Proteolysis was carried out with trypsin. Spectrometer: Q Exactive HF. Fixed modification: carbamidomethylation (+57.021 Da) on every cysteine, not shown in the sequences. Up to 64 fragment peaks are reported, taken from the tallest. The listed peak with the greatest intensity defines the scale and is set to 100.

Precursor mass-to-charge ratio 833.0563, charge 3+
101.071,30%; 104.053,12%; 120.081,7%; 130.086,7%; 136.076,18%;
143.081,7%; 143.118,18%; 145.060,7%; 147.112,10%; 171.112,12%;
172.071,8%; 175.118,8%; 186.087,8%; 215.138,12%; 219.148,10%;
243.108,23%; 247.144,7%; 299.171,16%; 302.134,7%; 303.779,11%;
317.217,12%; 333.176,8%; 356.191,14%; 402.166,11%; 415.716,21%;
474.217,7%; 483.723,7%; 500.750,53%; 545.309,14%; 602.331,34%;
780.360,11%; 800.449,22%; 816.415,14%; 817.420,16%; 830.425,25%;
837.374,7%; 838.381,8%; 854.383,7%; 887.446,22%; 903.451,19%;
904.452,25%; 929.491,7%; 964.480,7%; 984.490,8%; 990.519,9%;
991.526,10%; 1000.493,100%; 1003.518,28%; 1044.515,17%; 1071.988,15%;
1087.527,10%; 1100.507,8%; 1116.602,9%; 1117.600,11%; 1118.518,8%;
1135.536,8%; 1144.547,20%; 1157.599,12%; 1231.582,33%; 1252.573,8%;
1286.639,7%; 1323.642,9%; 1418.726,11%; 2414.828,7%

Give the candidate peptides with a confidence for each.
GLQGPPGTAGQNGMSGSP(+15.99)GPMGPMGLK
Estimated confidence: fairly high
Could also be: GLQGPPGTAGQNGMSGSPGPM(+15.99)GPMGLK (very low)
The doubt is over which residue is modified.

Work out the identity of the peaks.
101.07 is immonium Q, 104.05 is immonium M, 130.09 is y1-NH3, 143.12 is a2, 145.06 is int. SG, 147.11 is y1, 171.11 is b2, 172.07 is int. NG, 186.09 is int. QG, 243.11 is int. QN, 299.17 is b3, 317.22 is y3, 356.19 is b4, 415.72 is y8++, 500.75 is y10++, 545.31 is y5, 602.33 is y6, 830.43 is y8, 887.45 is y9, 964.48 is b11, 1000.49 is y10, 1087.53 is y11, 1118.52 is b13-NH3, 1135.54 is b13, 1144.55 is y12, 1231.58 is y13

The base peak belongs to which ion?
m/z: 1000.493 | Ion: y10 | Description: the last 10 residues (PGPMGPMGLK), charge 1+

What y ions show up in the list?
y1, y3, y5, y6, y8, y9, y10, y11, y12 and y13.

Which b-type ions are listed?
b2, b3, b4, b11 and b13.

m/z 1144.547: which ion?
The m/z 1144.547 peak is y12, meaning the last 12 residues (GSPGPMGPMGLK), charge 1+.